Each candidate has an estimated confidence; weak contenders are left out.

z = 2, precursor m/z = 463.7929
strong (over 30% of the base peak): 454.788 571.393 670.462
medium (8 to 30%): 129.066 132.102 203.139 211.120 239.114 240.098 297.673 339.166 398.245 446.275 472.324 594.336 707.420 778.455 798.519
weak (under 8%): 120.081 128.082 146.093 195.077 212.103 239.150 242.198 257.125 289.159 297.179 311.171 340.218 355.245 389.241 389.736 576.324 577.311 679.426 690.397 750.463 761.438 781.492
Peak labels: 132.10: y(1) +L | 203.14: y(2) +A | 472.32: y(4) +RI | 571.39: y(5) +V | 670.46: y(6) +V | 798.52: y(7) +Q | 257.13: b(2) +QQ | 398.25: b(7)^2 | 781.49: y(7)-NH3 | 239.11: b(2)-H2O | 240.10: b(2)-NH3 | 339.17: b(3)-NH3 | 594.34: b(5)-NH3 | 297.18: b(5)-H2O^2 | 297.67: b(5)-NH3^2 | 707.42: b(6)-NH3 | 778.46: b(7)-NH3 | 389.24: b(7)-H2O^2 | 389.74: b(7)-NH3^2 | 454.79: prec-H2O^2 | 355.25: int. VVR
Peptide candidates: {"QQVVRIAL": 0.99}
Modified residues: none
Theoretical neutral mass: 925.5709 Da
Matched intensity: 80%
Backbone bonds with an ion: 6 of 7
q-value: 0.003
From protein: Tumor protein p63-regulated gene 1-like protein (TPRG1L, Q5T0D9)
Protein positions: 130-137
Protein's organism: Homo sapiens

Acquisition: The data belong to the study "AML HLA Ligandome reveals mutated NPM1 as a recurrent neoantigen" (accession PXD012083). Sample source (organism): Homo sapiens. Sample details: clinical group: acute myeloid leukemia; extract: HLA-bound peptides (immunoprecipitation). No enzymatic digestion preceded the measurement of these peptides. Fragmented by HCD.